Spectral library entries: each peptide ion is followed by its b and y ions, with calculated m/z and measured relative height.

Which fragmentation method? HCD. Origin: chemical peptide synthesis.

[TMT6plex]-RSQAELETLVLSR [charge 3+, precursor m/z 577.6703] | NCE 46
175.119[100] (y1)
193.639[11] (b1^2+)
237.155[10] (b2^2+)
237.655[3] (y4^2+)
262.151[19] (y2)
336.703[11] (b4^2+)
375.235[26] (y3)
386.271[8] (b1)
401.224[88] (b5^2+)
457.766[21] (b6^2+)
474.303[44] (y4)
522.288[70] (b7^2+)
572.812[40] (b8^2+)
587.388[28] (y5)
601.362[9] (b3)
629.354[9] (b9^2+)
629.854[5] (y11^2+)
672.399[16] (b4)
688.435[40] (y6)
801.442[36] (b5)
817.478[24] (y7)
914.526[7] (b6)
930.562[11] (y8)
1043.568[13] (b7)
1059.604[4] (y9)
1144.616[9] (b8)

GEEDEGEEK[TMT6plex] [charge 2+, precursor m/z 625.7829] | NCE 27
187.071[50] (b2)
316.114[18] (b3)
376.276[48] (y1)
431.141[29] (b4)
505.318[76] (y2)
532.751[21] (y7^2+)
560.183[28] (b5)
634.361[27] (y3)
691.382[100] (y4)
820.425[29] (y5)
935.452[21] (y6)

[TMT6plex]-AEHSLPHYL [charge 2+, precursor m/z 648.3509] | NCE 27
295.165[7] (y2)
301.207[1] (b1)
327.674[3] (b4^2+)
384.216[11] (b5^2+)
430.250[6] (b2)
432.224[11] (y3)
432.742[8] (b6^2+)
501.272[100] (b7^2+)
529.277[69] (y4)
567.309[8] (b3)
582.804[64] (b8^2+)
642.361[2] (y5)
654.341[22] (b4)
729.393[2] (y6)
767.425[95] (b5)
864.478[3] (b6)
866.452[2] (y7)
1001.537[5] (b7)

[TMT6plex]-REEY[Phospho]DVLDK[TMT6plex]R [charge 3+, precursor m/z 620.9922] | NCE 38
175.119[8] (y1)
266.692[100] (y2^2+)
322.682[1] (b3^2+)
324.206[7] (y3^2+)
380.748[3] (y4^2+)
386.271[5] (b1)
430.282[40] (y5^2+)
501.710[10] (b5^2+)
532.377[6] (y2)
551.244[3] (b6^2+)
607.786[1] (b7^2+)
609.310[6] (y7^2+)
644.357[2] (b3)
665.300[3] (b8^2+)
673.831[1] (y8^2+)
738.353[1] (y9^2+)
843.929[5] (b9^2+)
1002.413[9] (b5)
1329.593[9] (b8)

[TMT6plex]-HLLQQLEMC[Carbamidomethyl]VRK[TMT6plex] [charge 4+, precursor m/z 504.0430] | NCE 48
184.118[5] (b1^2+)
240.660[3] (b2^2+)
316.226[2] (y3^2+)
361.232[3] (b4^2+)
367.229[100] (b1)
376.276[14] (y1)
396.242[2] (y4^2+)
461.762[9] (y5^2+)
480.313[44] (b2)
526.283[7] (y6^2+)
582.825[6] (y7^2+)
593.397[11] (b3)
646.854[2] (y8^2+)
721.456[2] (b4)
1051.559[1] (y6)